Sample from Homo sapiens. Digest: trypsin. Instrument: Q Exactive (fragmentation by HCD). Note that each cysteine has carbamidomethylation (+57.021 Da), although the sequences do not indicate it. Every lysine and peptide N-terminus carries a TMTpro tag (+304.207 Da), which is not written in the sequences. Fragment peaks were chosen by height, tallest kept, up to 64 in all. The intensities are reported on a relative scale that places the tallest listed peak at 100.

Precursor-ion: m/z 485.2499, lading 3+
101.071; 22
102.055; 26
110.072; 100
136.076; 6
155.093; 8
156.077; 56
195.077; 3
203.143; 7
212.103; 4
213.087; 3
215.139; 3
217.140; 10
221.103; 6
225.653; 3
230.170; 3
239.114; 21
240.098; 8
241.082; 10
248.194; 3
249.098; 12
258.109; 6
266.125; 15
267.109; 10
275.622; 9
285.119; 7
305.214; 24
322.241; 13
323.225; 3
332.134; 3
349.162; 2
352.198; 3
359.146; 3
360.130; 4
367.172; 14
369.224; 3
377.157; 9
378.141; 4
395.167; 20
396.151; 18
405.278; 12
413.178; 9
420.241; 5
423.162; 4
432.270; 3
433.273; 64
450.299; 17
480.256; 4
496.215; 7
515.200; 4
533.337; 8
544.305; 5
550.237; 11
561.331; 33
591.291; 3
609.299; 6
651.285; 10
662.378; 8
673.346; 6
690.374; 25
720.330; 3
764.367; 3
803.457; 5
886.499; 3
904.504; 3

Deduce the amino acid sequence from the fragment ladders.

The precursor sits at m/z 485.2499 with charge 3+, so the neutral mass is 1452.728 Da.

We read the y series from the C-terminus, starting from water plus a proton (19.018):
y1 156.077: +137.059 = H
y2 285.119: +129.042 = E
y3 413.178: +128.059 = Q
y4 550.237: +137.059 = H
y5 651.285: +101.048 = T
y6 764.367: +113.082 = L/I
From: last y ion; to: whole peptide (MH+); difference: 689.37 = a stretch of undetermined residues

Beginning at a proton (1.007), read the b ions from the N-terminus:
b1 433.273: +432.266 = Q with the terminal +304.21
b2 561.331: +128.058 = Q
b3 690.374: +129.043 = E
b4 803.457: +113.083 = L/I
b5 904.504: +101.047 = T

Peptide matched to the spectrum: QQELTHQEH, computed mass 1452.728 Da. Caveat: nothing in these steps tells L from I.

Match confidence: 99%
Peaks accounted for:
- H immonium, 110.072
- b1, 433.273
- y1, 156.077
- b2, 561.331
- E immonium, 102.055
- b3, 690.374
- cleaved tag, 305.214
- Q immonium, 101.071
- internal-TH, 239.114
- y3-H2O, 395.167
- y3-NH3, 396.151
- internal-HQ, 266.125
- internal-THQ, 367.172
- a1, 405.278
- y4, 550.237
- y5, 651.285
- y2-H2O, 267.109
- y4^2, 275.622
- y3, 413.178
- a3, 662.378
- a2, 533.337
- internal-QE-H2O, 240.098
- internal-THQE, 496.215
- y2, 285.119
- b3-NH3, 673.346
- internal-TH-H2O, 221.103
- internal-QE, 258.109
- b2-NH3, 544.305
- b4, 803.457
- internal-LTHQ, 480.256
- b5, 904.504
- internal-LTH, 352.198
- y6, 764.367
- internal-LT, 215.139
- b5-H2O, 886.499
- internal-THQ-H2O, 349.162